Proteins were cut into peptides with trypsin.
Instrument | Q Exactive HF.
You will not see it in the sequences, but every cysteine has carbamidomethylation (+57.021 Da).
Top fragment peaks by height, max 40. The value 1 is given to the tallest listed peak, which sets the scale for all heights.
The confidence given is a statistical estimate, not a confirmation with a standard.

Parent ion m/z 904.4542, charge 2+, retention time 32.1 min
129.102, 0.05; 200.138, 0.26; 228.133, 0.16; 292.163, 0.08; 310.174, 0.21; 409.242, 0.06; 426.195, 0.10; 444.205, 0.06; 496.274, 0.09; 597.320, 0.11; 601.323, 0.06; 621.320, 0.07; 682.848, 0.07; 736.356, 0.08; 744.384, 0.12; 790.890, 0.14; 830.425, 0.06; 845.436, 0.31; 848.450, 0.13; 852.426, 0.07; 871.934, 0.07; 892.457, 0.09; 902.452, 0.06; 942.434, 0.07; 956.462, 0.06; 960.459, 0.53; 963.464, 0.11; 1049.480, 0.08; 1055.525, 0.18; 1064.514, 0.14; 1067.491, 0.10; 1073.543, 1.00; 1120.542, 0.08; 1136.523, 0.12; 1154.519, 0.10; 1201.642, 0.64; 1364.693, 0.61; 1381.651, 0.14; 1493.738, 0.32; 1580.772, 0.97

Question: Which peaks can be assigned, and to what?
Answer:
ion	m/z
y1-H2O	129.102
a2	200.138
b2	228.133
y2-H2O	292.163
y2	310.174
y3	409.242
b4-H2O	426.195
b4	444.205
y4	496.274
y5	597.320
y10++	601.323
y11++	682.848
y6	744.384
y13++	790.890
b7-H2O	830.425
y7	845.436
b7	848.450
y8	960.459
b8	963.464
y9-H2O	1055.525
b9	1064.514
y9	1073.543
y10	1201.642
y11	1364.693
b12-H2O	1381.651
y12	1493.738
y13	1580.772

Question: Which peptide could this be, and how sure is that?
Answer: NISEYKLDTFTSVYK (confidence 99%)